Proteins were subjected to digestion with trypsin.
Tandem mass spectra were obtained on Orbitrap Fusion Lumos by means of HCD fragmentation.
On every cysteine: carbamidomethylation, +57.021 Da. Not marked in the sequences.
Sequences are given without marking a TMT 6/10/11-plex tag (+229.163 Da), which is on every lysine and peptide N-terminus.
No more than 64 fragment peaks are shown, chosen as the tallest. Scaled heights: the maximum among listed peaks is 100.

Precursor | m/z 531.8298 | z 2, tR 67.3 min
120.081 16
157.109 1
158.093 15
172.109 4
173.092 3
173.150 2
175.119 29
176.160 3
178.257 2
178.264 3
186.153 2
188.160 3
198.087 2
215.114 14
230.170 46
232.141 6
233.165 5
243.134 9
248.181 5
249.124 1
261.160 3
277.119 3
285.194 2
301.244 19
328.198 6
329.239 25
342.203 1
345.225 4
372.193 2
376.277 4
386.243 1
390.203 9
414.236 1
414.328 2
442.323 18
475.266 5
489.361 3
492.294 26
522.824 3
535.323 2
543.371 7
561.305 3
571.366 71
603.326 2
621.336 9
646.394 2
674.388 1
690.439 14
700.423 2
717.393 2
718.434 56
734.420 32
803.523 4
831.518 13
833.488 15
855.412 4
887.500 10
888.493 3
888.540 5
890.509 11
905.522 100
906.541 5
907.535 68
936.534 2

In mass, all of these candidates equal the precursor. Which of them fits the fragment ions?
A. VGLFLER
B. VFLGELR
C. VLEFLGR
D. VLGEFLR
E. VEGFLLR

Answer: C (VLEFLGR). Series b and y, matched ions: 4 for A, 4 for B, 12 for C, 6 for D and 4 for E.

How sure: almost certain
Identified fragments: 120.081 F immonium, 157.109 y1-H2O, 158.093 y1-NH3, 175.119 y1, 215.114 y2-NH3, 230.170 intact tag, 232.141 y2, 233.165 FL-CO internal, 243.134 LE internal, 249.124 EF-CO internal, 261.160 FL internal, 277.119 EF internal, 301.244 a1, 328.198 y3-NH3, 329.239 b1, 345.225 y3, 372.193 LEF-H2O internal, 390.203 LEF internal, 414.328 a2, 442.323 b2, 475.266 y4-NH3, 492.294 y4, 522.824 precursor-H2O(2+), 543.371 a3, 571.366 b3, 603.326 y5-H2O, 621.336 y5, 690.439 a4, 700.423 b4-H2O, 717.393 y6-NH3, 718.434 b4, 734.420 y6, 803.523 a5, 831.518 b5, 888.540 b6